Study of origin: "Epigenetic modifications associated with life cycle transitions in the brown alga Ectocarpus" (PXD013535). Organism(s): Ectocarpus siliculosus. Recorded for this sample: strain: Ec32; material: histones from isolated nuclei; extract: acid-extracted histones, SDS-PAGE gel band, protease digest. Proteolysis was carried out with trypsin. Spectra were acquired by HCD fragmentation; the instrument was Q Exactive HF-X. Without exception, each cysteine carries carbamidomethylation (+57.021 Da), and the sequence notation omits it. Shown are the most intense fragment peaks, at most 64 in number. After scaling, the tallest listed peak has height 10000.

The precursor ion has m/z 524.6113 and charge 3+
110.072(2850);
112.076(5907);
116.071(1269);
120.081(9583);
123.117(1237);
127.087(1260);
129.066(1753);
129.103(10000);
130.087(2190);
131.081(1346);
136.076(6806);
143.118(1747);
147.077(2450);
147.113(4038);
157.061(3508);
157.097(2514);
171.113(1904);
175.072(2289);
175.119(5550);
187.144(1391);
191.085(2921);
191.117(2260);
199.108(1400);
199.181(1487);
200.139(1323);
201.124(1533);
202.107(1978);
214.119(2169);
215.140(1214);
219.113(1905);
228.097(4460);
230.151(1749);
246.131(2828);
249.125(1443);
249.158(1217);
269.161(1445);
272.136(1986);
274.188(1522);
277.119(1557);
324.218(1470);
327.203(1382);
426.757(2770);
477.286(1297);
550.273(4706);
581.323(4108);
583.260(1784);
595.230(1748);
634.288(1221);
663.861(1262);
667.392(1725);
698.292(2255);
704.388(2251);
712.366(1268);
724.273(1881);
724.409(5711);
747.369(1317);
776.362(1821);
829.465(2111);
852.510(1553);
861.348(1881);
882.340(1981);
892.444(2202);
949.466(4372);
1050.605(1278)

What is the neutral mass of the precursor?
Multiplying (m/z − 1.00728) by 3 gives a neutral mass of 1570.812 Da.

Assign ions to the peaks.
175.119 is y(1) | 667.392 is y(6) | 724.409 is y(7) | 852.510 is y(8) | 426.757 is y(8)++ | 477.286 is y(9)++ | 1050.605 is y(10) | 663.861 is y(12)++ | 175.072 is b(2) | 581.323 is y(11)-H2O++ | 157.061 is b(2)-H2O | 228.097 is b(3)-H2O | 147.077 is a(2) | 327.203 is internal PTK | 120.081 is immonium F

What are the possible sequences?
SSAFEPTKGPNAPLR (almost certain, 99%)

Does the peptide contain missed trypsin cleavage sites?
No cut occurred after K8, so the count is 1.

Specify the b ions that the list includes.
b2.